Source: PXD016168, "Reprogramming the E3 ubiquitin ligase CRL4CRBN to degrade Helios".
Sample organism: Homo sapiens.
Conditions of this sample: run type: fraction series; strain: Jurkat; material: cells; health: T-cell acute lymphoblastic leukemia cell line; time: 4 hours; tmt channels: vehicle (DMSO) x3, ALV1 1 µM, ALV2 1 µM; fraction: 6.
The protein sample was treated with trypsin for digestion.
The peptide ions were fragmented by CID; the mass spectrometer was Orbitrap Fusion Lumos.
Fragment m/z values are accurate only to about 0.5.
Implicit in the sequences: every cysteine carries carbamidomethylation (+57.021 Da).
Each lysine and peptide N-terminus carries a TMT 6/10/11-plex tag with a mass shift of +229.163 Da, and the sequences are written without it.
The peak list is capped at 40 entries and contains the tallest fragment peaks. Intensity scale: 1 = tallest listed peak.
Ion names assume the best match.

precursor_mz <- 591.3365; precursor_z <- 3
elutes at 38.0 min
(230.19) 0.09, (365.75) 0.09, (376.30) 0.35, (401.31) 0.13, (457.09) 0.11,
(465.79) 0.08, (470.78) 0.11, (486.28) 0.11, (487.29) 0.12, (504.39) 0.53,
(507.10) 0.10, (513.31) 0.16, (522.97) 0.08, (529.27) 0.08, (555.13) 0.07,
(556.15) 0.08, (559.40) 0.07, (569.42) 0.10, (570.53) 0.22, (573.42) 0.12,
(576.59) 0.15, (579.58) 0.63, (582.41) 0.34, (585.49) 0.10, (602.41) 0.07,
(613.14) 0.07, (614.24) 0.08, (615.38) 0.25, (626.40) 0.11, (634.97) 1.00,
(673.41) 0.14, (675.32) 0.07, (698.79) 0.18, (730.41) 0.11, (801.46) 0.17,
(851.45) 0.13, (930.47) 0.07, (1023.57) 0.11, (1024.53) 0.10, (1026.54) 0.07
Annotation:
365.75,b6(2+)
376.30,y1
401.31,b7(2+)
465.79,b8(2+)
486.28,y6(2+)
487.29,y2-NH3
504.39,y2
522.97,b9(2+)
570.53,b10-H2O(2+)
579.58,b10(2+)
585.49,prec-H2O(3+)
602.41,b4
615.38,y3
634.97,b11(2+)
673.41,b5
698.79,b12(2+)
730.41,b6
801.46,b7
930.47,b8
1026.54,b9-H2O
Peptide call: TVTAAGAENIQ[Ammonia-loss]QK
Probability: 50%
Other possibilities: TVTAAGAEN[Ammonia-loss]IQQK (20%)
The doubt is over which residue is modified.